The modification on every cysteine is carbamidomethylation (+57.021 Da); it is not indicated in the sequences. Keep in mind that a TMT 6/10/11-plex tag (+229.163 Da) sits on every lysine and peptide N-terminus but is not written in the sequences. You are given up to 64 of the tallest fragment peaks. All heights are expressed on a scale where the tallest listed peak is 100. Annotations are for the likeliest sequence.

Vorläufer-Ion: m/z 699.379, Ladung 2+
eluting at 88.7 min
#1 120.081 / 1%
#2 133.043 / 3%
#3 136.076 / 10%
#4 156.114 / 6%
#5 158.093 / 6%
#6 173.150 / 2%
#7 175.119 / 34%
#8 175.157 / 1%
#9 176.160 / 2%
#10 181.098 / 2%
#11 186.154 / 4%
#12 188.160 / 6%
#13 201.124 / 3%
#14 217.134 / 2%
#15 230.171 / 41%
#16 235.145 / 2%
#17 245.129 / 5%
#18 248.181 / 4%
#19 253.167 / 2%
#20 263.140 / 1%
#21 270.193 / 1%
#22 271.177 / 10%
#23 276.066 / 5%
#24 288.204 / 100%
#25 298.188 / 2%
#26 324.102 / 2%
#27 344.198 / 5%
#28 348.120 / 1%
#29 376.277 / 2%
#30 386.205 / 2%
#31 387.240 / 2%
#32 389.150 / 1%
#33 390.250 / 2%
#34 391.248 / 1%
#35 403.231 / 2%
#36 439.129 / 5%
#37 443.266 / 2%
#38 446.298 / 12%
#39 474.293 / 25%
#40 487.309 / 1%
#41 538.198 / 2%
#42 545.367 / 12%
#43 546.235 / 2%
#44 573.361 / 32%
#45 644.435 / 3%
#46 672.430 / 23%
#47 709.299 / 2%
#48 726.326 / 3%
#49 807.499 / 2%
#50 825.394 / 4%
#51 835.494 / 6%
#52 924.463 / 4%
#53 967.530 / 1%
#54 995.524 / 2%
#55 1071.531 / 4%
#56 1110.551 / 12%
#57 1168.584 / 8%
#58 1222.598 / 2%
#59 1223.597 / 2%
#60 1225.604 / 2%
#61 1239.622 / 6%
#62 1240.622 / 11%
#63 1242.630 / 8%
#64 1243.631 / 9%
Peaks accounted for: 175.119 -> y1+ +R | 288.204 -> y2+ +I | 403.231 -> y3+ +D | 726.326 -> y5+ +YC | 825.394 -> y6+ +V | 924.463 -> y7+ +V | 1071.531 -> y8+ +F | 474.293 -> b2+ +PF | 573.361 -> b3+ +V | 672.430 -> b4+ +V | 835.494 -> b5+ +Y | 995.524 -> b6+ +C | 1110.551 -> b7+ +D | 158.093 -> y1-NH3+ | 270.193 -> y2-H2O+ | 271.177 -> y2-NH3+ | 386.205 -> y3-NH3+ | 546.235 -> y4-NH3+ | 709.299 -> y5-NH3+ | 446.298 -> a2+ | 545.367 -> a3+ | 644.435 -> a4+ | 807.499 -> a5+ | 967.530 -> a6+ | 235.145 -> int(VY-CO) | 263.140 -> int(VY) | 276.066 -> int(CD) | 324.102 -> int(YC) | 389.150 -> int(CDI) | 439.129 -> int(YCD) | 538.198 -> int(VYCD) | 120.081 -> immonium F | 133.043 -> immonium C(cam) | 136.076 -> immonium Y | 230.171 -> whole tag
Likeliest peptide: PFVVYCDIR - near certain, 99%
Calculated mass: 1396.7376 Da | Share of listed intensity explained: 78% | Bonds covered: 8 of 8 | Taxon: Mus musculus | Measured neutral mass: 1396.743 Da | Order not fixed by the main ion series: none

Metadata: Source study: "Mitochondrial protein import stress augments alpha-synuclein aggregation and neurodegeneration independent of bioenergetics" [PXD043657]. Taxon: Mus musculus. Recorded for this sample: material: spinal cord, Triton X-100 insoluble fraction; extract: 0.5% Triton X-100 insoluble fraction. Protease for the digest: trypsin. The peptides were measured on Orbitrap Fusion Lumos.